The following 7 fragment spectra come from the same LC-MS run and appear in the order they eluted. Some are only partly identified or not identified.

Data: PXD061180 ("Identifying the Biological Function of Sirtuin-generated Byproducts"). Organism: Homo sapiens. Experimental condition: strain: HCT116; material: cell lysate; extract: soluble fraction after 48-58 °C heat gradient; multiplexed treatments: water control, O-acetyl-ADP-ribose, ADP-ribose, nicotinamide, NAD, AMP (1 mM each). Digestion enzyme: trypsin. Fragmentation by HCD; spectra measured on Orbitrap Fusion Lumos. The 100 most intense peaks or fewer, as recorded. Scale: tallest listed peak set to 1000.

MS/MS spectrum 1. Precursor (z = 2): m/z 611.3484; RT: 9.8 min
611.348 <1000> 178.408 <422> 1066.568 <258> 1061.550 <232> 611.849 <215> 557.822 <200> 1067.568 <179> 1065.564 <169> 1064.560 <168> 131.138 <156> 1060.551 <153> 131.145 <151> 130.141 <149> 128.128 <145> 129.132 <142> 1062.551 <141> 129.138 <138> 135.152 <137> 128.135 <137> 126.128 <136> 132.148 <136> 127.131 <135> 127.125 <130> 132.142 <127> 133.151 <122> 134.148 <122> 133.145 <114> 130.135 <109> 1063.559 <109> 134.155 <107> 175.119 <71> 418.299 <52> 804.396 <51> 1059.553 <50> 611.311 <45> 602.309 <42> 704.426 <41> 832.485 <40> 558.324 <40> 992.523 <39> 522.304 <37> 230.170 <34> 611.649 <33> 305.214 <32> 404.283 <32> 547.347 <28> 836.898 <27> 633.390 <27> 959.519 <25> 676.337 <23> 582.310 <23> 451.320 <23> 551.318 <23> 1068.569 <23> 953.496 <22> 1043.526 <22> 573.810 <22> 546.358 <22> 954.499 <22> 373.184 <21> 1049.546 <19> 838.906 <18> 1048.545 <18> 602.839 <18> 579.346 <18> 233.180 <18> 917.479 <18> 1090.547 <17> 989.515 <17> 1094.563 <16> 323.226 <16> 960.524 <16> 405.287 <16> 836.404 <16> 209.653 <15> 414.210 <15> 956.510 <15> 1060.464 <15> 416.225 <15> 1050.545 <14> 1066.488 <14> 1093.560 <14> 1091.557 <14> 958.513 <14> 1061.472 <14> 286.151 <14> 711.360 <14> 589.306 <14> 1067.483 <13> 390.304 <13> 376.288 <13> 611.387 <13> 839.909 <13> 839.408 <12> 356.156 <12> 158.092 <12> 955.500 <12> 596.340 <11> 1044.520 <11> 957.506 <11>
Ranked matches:
* [TMTpro]-IQSAQSQR, 90%
Identified fragments:
126.128: tag reporter
127.125: tag reporter
127.131: tag reporter
128.128: tag reporter
128.135: tag reporter
129.132: tag reporter
129.138: tag reporter
130.135: tag reporter
130.141: tag reporter
131.138: tag reporter
131.145: tag reporter
132.142: tag reporter
132.148: tag reporter
133.145: tag reporter
133.151: tag reporter
134.148: tag reporter
134.155: tag reporter
135.152: tag reporter
158.092: y(1)-17
175.119: y(1)
286.151: y(2)-17
305.214: cleaved tag
373.184: y(3)-17
390.304: a(1)
418.299: b(1)
546.358: b(2)
589.306: y(5)
602.839: p-17^2+
611.348: p^2+
611.849: p^2+ M+1
633.390: b(3)
676.337: y(6)
704.426: b(4)
804.396: y(7)
832.485: b(5)

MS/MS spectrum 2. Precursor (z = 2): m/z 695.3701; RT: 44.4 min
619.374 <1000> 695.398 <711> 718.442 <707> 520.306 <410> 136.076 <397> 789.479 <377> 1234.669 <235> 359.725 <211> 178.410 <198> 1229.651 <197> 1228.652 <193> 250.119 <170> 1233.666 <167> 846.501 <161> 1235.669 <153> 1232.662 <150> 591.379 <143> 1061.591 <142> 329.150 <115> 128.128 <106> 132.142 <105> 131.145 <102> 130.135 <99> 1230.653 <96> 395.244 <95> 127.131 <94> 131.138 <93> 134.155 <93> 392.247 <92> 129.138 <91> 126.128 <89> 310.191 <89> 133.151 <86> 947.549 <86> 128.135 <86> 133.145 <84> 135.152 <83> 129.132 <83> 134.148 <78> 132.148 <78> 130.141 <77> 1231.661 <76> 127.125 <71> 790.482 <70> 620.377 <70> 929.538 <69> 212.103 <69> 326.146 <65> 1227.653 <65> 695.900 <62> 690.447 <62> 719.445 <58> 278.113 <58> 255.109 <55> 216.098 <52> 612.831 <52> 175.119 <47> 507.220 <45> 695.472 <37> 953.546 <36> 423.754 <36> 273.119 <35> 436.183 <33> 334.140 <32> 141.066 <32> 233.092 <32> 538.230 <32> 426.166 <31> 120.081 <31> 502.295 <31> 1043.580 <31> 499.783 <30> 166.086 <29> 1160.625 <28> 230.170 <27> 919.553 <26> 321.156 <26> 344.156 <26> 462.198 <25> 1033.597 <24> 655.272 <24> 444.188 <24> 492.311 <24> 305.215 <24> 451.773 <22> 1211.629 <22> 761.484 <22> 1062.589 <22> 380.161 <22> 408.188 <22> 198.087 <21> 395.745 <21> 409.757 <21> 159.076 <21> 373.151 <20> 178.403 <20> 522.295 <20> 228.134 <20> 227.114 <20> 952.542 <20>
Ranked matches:
* [TMTpro]-SQVVAGTNYF, 99%
Identified fragments:
120.081: Imm-F
126.128: tag reporter
127.125: tag reporter
127.131: tag reporter
128.128: tag reporter
128.135: tag reporter
129.132: tag reporter
129.138: tag reporter
130.135: tag reporter
130.141: tag reporter
131.138: tag reporter
131.145: tag reporter
132.142: tag reporter
132.148: tag reporter
133.145: tag reporter
133.151: tag reporter
134.148: tag reporter
134.155: tag reporter
135.152: tag reporter
136.076: Imm-Y
141.066: int(GT-18)
159.076: int(GT)
166.086: y(1)
198.087: int(TN-18)
216.098: int(TN)
228.134: int(QV)
250.119: int(NY-28)
255.109: int(GTN-18)
273.119: int(GTN)
278.113: int(NY)
305.215: cleaved tag
329.150: y(2)
344.156: int(AGTN)
392.247: b(1)
426.166: y(3)-17
436.183: int(GTNY)
492.311: a(2)
502.295: b(2)-18
520.306: b(2)
591.379: a(3)
619.374: b(3)
620.377: b(3) M+1
655.272: y(6)-17
690.447: a(4)
718.442: b(4)
719.445: b(4) M+1
761.484: a(5)
789.479: b(5)
790.482: b(5) M+1
846.501: b(6)
919.553: a(7)
929.538: b(7)-18
947.549: b(7)
1033.597: a(8)
1043.580: b(8)-18
1061.591: b(8)
1062.589: b(8) M+1

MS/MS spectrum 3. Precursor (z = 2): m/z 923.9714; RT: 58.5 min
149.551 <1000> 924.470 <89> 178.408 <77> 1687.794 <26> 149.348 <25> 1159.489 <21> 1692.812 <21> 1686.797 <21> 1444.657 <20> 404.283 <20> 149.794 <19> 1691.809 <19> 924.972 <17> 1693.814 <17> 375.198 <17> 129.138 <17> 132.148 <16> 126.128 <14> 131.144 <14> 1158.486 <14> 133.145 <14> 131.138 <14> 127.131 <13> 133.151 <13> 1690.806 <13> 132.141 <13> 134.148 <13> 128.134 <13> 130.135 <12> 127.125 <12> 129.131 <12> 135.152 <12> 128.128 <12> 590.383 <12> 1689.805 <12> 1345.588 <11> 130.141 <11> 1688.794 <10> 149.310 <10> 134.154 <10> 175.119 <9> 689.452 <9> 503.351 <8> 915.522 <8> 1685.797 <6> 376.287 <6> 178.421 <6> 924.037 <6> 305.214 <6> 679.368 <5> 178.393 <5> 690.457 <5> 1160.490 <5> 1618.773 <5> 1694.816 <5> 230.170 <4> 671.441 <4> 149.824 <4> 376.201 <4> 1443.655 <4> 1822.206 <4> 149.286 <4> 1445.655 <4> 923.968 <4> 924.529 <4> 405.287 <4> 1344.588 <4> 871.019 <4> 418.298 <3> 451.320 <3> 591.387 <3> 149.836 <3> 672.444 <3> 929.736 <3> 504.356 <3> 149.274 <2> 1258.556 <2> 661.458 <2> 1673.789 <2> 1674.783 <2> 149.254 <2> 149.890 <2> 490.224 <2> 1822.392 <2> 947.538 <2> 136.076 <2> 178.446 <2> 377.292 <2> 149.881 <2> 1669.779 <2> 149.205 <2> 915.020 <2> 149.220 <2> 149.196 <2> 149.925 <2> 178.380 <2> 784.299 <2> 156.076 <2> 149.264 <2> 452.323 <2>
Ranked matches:
* [TMTpro]-VVSVPC[Carbamidomethyl]FYTDAER, 85%
* anything else, 15%
Identified fragments:
126.128: tag reporter
127.125: tag reporter
127.131: tag reporter
128.128: tag reporter
128.134: tag reporter
129.131: tag reporter
129.138: tag reporter
130.135: tag reporter
130.141: tag reporter
131.138: tag reporter
131.144: tag reporter
132.141: tag reporter
132.148: tag reporter
133.145: tag reporter
133.151: tag reporter
134.148: tag reporter
134.154: tag reporter
135.152: tag reporter
136.076: Imm-Y
175.119: y(1)
305.214: cleaved tag
375.198: y(3)
376.201: y(3) M+1
376.287: a(1)
377.292: a(1) M+1
404.283: b(1)
405.287: b(1) M+1
490.224: y(4)
503.351: b(2)
504.356: b(2) M+1
590.383: b(3)
591.387: b(3) M+1
661.458: a(4)
671.441: b(4)-18
672.444: b(4)-18 M+1
689.452: b(4)
690.457: b(4) M+1
923.968: p^2+
1158.486: y(9)
1344.588: y(11)
1443.655: y(12)

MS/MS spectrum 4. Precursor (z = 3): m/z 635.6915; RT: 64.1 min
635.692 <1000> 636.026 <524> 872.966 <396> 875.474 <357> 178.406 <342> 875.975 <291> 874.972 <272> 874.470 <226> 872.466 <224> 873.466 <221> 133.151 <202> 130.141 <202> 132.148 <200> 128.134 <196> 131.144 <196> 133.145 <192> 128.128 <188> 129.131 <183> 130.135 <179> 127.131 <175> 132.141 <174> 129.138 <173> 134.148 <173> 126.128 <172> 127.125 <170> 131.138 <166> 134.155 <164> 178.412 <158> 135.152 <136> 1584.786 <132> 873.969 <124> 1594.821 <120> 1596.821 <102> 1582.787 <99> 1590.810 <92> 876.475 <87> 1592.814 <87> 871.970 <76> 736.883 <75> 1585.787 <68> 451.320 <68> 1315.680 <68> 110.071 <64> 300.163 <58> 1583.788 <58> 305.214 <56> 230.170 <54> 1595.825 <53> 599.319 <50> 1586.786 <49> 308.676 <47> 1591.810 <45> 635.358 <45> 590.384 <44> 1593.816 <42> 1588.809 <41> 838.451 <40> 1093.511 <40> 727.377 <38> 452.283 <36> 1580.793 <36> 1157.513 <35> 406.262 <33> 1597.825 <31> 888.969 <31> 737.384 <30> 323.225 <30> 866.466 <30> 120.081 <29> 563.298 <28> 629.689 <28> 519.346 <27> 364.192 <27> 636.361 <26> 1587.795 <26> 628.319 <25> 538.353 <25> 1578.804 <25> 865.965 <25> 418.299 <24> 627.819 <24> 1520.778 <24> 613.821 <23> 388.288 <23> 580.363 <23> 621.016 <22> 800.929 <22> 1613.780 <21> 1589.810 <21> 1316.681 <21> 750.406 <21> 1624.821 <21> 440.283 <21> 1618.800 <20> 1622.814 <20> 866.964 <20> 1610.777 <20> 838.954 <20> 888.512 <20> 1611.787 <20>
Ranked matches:
* [TMTpro]-TLAPTWEELSK[TMTpro] and a sodium ion in place of a proton (+21.982 Da), position not fixed by the fragments, 40%
* anything else, 60%
Identified fragments:
126.128: tag reporter
127.125: tag reporter
127.131: tag reporter
128.128: tag reporter
128.134: tag reporter
129.131: tag reporter
129.138: tag reporter
130.135: tag reporter
130.141: tag reporter
131.138: tag reporter
131.144: tag reporter
132.141: tag reporter
132.148: tag reporter
133.145: tag reporter
133.151: tag reporter
134.148: tag reporter
134.155: tag reporter
135.152: tag reporter
305.214: cleaved tag
406.262: b(1)
451.320: y(1)
519.346: b(2)
538.353: y(2)
590.384: b(3)
629.689: p-18^3+
635.692: p^3+
636.026: p^3+ M+1
636.361: p^3+ M+2
750.406: y(10)^2+
1315.680: y(8)
1316.681: y(8) M+1

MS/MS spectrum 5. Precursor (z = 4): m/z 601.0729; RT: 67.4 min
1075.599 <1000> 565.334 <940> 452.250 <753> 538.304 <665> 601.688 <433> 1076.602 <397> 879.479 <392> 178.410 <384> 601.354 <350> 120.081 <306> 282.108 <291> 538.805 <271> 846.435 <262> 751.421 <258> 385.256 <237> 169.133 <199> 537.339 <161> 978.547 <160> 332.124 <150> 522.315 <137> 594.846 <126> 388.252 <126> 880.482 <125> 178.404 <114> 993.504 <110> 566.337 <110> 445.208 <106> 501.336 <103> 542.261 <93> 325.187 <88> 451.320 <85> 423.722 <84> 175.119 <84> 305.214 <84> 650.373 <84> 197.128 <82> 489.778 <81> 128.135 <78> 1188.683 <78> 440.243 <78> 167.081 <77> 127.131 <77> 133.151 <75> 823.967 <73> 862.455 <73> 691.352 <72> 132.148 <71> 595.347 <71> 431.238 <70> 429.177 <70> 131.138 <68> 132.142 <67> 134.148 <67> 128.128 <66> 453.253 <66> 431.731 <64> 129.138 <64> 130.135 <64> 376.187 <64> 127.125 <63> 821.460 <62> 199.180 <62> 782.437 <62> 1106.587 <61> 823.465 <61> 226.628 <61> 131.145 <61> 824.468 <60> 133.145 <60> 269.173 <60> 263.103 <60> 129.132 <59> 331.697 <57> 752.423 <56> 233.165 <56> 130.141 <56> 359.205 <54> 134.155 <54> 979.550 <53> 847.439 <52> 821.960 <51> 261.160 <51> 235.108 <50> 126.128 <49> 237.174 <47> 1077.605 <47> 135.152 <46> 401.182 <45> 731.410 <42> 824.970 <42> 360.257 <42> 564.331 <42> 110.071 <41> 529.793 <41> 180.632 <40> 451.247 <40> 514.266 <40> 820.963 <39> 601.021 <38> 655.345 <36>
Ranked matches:
* [TMTpro]-M[Dioxidation]IPC[Carbamidomethyl]DFLIPVQTQHPIR, 90%
Identified fragments:
110.071: Imm-H
120.081: Imm-F
126.128: tag reporter
127.125: tag reporter
127.131: tag reporter
128.128: tag reporter
128.135: tag reporter
129.132: tag reporter
129.138: tag reporter
130.135: tag reporter
130.141: tag reporter
131.138: tag reporter
131.145: tag reporter
132.142: tag reporter
132.148: tag reporter
133.145: tag reporter
133.151: tag reporter
134.148: tag reporter
134.155: tag reporter
135.152: tag reporter
169.133: int(PV-28)
175.119: y(1)
197.128: int(PV)
233.165: int(FL-28)
235.108: int(DF-28)
261.160: int(FL)
263.103: int(DF)
305.214: cleaved tag
325.187: int(PVQ)
359.205: y(9)^3+
376.187: int(DFL)
385.256: y(3)
431.238: y(7)-18^2+
431.731: y(7)-17^2+
440.243: y(7)^2+
489.778: y(8)^2+
522.315: y(4)
529.793: y(9)-17^2+
538.304: y(9)^2+
538.805: y(9)^2+ M+1
594.846: y(10)^2+
595.347: y(10)^2+ M+1
650.373: y(5)
691.352: int(PVQTQH)
751.421: y(6)
752.423: y(6) M+1
782.437: y(13)^2+
862.455: y(14)^2+
879.479: y(7)
880.482: y(7) M+1
978.547: y(8)
979.550: y(8) M+1
1075.599: y(9)
1076.602: y(9) M+1
1077.605: y(9) M+2
1188.683: y(10)

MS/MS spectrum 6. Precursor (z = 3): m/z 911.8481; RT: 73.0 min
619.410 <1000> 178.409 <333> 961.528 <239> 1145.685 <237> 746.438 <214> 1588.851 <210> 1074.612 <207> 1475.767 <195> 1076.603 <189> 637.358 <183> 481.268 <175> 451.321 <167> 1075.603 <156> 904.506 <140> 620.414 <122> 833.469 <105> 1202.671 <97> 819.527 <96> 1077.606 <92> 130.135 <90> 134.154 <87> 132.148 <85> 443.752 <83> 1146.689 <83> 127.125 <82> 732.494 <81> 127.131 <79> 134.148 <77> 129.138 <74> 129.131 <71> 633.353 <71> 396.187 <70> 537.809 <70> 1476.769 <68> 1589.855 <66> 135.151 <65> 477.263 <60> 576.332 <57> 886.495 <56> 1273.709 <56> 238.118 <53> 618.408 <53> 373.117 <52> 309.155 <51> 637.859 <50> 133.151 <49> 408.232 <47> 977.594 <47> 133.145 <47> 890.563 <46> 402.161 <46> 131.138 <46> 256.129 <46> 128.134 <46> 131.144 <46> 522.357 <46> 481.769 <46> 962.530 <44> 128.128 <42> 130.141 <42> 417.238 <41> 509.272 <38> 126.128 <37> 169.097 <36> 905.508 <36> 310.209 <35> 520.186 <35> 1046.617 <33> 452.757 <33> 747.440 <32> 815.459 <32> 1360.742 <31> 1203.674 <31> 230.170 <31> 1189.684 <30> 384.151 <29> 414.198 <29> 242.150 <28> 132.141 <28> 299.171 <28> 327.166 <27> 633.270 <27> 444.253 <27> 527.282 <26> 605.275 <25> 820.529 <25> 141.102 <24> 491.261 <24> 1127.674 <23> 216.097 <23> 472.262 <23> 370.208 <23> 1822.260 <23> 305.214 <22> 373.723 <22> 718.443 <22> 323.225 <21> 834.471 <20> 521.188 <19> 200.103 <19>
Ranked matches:
* [TMTpro]-GDVGLSAGLQASDLPASASLPAK[TMTpro], 99%
Identified fragments:
126.128: tag reporter
127.125: tag reporter
127.131: tag reporter
128.128: tag reporter
128.134: tag reporter
129.131: tag reporter
129.138: tag reporter
130.135: tag reporter
130.141: tag reporter
131.138: tag reporter
131.144: tag reporter
132.141: tag reporter
132.148: tag reporter
133.145: tag reporter
133.151: tag reporter
134.148: tag reporter
134.154: tag reporter
135.151: tag reporter
141.102: int(PA-28)
169.097: int(PA)
200.103: int(QA)
216.097: int(SAG)
238.118: int(PAS-18)
242.150: int(LQ)
256.129: int(PAS)
299.171: int(GLQ)
305.214: cleaved tag
310.209: y(3)^2+
327.166: int(PASA)
370.208: int(AGLQ)
402.161: int(QASD)
414.198: int(PASAS)
451.321: y(1)
477.263: b(2)
522.357: y(2)
527.282: int(PASASL)
576.332: b(3)
619.410: y(3)
620.414: y(3) M+1
633.353: b(4)
718.443: a(5)
732.494: y(4)
746.438: b(5)
747.440: b(5) M+1
815.459: b(6)-18
819.527: y(5)
820.529: y(5) M+1
833.469: b(6)
834.471: b(6) M+1
886.495: b(7)-18
890.563: y(6)
904.506: b(7)
905.508: b(7) M+1
961.528: b(8)
962.530: b(8) M+1
977.594: y(7)
1046.617: a(9)
1074.612: b(9)
1127.674: y(9)-18
1145.685: y(9)
1146.689: y(9) M+1
1202.671: b(10)
1203.674: b(10) M+1
1273.709: b(11)
1360.742: b(12)
1475.767: b(13)
1476.769: b(13) M+1
1588.851: b(14)
1589.855: b(14) M+1

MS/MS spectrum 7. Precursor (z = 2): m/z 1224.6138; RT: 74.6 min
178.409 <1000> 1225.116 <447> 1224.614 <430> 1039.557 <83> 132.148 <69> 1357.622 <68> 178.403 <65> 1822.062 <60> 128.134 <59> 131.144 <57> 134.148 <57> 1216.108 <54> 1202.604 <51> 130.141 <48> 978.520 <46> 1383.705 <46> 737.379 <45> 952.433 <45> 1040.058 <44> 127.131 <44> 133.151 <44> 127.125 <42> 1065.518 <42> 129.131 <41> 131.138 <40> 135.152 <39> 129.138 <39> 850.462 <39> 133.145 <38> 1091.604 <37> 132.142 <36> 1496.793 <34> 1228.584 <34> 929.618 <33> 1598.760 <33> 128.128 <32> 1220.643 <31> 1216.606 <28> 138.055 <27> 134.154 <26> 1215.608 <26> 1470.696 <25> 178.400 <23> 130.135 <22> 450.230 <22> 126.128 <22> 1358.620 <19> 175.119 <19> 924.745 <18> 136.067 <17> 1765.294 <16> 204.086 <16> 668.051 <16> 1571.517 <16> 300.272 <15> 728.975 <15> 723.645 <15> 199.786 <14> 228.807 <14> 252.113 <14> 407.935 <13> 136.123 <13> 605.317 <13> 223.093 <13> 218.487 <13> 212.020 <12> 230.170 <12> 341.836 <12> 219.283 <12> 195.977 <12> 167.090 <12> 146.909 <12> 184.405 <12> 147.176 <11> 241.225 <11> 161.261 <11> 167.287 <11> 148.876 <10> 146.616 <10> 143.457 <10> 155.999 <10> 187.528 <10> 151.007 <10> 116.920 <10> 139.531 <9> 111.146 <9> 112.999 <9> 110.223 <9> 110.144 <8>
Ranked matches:
* [TMTpro]-TN[Ammonia-loss]GDNYLYEIQLSSITSSR, 35%
* [TMTpro]-TNGDN[Ammonia-loss]YLYEIQLSSITSSR, 35%
* anything else, 30%
Too few site-determining ions to place the modification firmly.
Identified fragments (first sequence):
126.128: tag reporter
127.125: tag reporter
127.131: tag reporter
128.128: tag reporter
128.134: tag reporter
129.131: tag reporter
129.138: tag reporter
130.135: tag reporter
130.141: tag reporter
131.138: tag reporter
131.144: tag reporter
132.142: tag reporter
132.148: tag reporter
133.145: tag reporter
133.151: tag reporter
134.148: tag reporter
134.154: tag reporter
135.152: tag reporter
175.119: y(1)
450.230: y(4)
737.379: y(7)
850.462: y(8)
952.433: b(6)
978.520: y(9)
1065.518: b(7)
1091.604: y(10)
1215.608: p-18^2+
1216.108: p-17^2+
1216.606: p-17^2+ M+1
1220.643: y(11)
1224.614: p^2+
1225.116: p^2+ M+1
1228.584: b(8)
1357.622: b(9)
1358.620: b(9) M+1
1383.705: y(12)
1470.696: b(10)
1496.793: y(13)
1598.760: b(11)